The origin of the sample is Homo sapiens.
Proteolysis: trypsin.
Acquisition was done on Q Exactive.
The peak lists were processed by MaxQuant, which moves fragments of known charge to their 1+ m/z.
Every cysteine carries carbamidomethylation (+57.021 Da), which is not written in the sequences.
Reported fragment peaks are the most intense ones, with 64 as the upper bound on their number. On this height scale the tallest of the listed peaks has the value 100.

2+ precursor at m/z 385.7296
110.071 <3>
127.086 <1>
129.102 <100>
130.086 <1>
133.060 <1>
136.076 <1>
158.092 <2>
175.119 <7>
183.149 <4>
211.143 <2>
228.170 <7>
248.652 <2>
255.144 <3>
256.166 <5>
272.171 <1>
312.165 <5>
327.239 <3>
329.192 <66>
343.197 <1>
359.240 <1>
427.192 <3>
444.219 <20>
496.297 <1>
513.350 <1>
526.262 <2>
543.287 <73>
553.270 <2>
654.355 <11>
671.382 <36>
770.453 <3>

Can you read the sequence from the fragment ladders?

The precursor appears at m/z 385.7296 with charge 2+; its neutral mass is 769.445 Da.

Beginning at water plus a proton (19.018), read the y ions from the C-terminus:
y1 175.119: +156.101 = R
y2 272.171: +97.052 = P
y3 329.192: +57.021 = G
y4 444.219: +115.027 = D
y5 543.287: +99.068 = V
y6 671.382: +128.095 = K
Difference between MH+ and the last y ion: 99.07 = V

b series, N-terminal end first, starting from the mass of a proton (1.007):
b2 228.170: +227.163 = possibly K + V
b3 327.239: +99.069 = V

The matched sequence, VKVDGPR, has a theoretical mass of 769.445 Da.

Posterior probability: 99%
Ion assignments: 158.092 y1-NH3, 175.119 y1, 211.143 b2-NH3, 228.170 b2, 255.144 y2-NH3, 272.171 y2, 312.165 y3-NH3, 327.239 b3, 329.192 y3, 343.197 KVD internal, 427.192 y4-NH3, 444.219 y4, 526.262 y5-NH3, 543.287 y5, 654.355 y6-NH3, 671.382 y6, 770.453 precursor